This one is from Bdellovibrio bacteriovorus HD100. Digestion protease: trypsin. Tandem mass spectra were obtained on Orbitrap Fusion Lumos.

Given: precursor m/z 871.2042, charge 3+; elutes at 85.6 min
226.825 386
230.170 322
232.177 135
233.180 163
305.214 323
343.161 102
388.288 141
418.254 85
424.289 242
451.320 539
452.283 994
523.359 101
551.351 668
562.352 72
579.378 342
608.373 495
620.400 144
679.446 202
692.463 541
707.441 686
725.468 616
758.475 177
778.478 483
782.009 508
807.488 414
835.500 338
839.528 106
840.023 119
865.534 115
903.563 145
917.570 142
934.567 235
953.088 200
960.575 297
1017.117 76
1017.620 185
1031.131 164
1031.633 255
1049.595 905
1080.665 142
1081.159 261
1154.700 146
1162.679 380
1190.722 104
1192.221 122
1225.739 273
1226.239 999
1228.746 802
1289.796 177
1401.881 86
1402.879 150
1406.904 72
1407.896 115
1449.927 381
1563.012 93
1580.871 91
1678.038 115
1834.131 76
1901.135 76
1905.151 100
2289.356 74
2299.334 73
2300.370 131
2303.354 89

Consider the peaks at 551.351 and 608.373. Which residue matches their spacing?
Observed 57.022, residue mass 57.021, matched to glycine (G).

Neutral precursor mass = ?
Taking the proton mass 1.00728 off the m/z and then multiplying by 3 gives 2610.591 Da.

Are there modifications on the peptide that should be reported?
Modified: yes (a TMTpro tag on the N-terminus, a TMTpro tag on K12 and a TMTpro tag on K16).

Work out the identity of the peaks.
452.283 (b1+), 1049.595 (b8+), 707.441 (b4+), 551.351 (b2+), 725.468 (y7++), 692.463 (y3+), 451.320 (y1+), 782.009 (y8++), 608.373 (b3+), 778.478 (b5+), 807.488 (y4+), 1449.927 (y7+), 1162.679 (b9+), 579.378 (y2+), 835.500 (b6+), 305.214 (cleaved tag), 960.575 (b13++), 1081.159 (y15++ isotope), 1031.633 (y14++ isotope), 424.289 (a1+), 934.567 (b7+), 679.446 (a4+), 953.088 (y12++), 758.475 (int. PLK[TMTpro]D), 1031.131 (y14++), 620.400 (y5++), 917.570 (y11++), 1080.665 (y15++), 840.023 (y9++ isotope), 1678.038 (y9+), 865.534 (prec-NH3+++), 839.528 (y9++), 343.161 (int. AGVD), 523.359 (a2+), 1905.151 (y12+), 1563.012 (y8+), 1017.117 (b14++), 1834.131 (y11+), 562.352 (y2-NH3+)

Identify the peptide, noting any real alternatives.
[TMTpro]-FVGVAGVDLPLK[TMTpro]DLQK[TMTpro] - confident

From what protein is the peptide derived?
Methyl-accepting chemotaxis protein (mcp, Q6MNZ1), residues 201 to 216.

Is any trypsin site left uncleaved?
1, located after K12.

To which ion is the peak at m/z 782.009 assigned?
The peak at m/z 782.009 is the ion y8++, which here means the last 8 residues (LPLKDLQK), charge 2+.